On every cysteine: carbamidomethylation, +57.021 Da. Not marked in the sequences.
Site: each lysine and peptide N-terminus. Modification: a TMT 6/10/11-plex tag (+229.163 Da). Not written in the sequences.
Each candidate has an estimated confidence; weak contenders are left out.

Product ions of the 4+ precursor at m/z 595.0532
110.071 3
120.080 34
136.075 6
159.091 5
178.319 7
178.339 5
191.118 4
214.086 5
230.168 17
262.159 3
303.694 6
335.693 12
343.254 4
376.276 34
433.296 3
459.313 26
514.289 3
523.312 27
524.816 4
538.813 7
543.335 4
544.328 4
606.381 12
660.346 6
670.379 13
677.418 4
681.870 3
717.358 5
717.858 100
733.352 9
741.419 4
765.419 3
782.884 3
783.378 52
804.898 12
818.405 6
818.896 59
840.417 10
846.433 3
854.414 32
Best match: LAEQAERYEDMAAFM(ox)K [very high]
PTMs: oxidation on M15
Share of listed intensity explained: 79%
Source protein: 14-3-3 protein sigma (SFN, P31947)
Protein positions: 12-27
Organism: Homo sapiens
Measured neutral mass: 2376.184 Da
Order not shown by the fragments: A2-E3, Q4-R7, Y8-E9
What each peak is: 120.080 = imm F; 136.075 = imm Y; 262.159 = y2^2; 303.694 = y3-64^2; 335.693 = y3^2; 343.254 = b1; 376.276 = y1; 459.313 = y2-64; 514.289 = b7^2; 523.312 = y2; 543.335 = b3; 606.381 = y3-64; 660.346 = b9^2; 670.379 = y3; 677.418 = y4-64; 717.858 = b10^2; 741.419 = y4; 783.378 = b11^2; 818.896 = b12^2; 854.414 = b13^2

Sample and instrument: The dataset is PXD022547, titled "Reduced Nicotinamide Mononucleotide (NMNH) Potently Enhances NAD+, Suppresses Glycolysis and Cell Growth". Origin (species): Homo sapiens. Sample details: material: cultured cells. Peptides were produced with trypsin as the protease. Instrument = Orbitrap Fusion Lumos; fragmentation = HCD.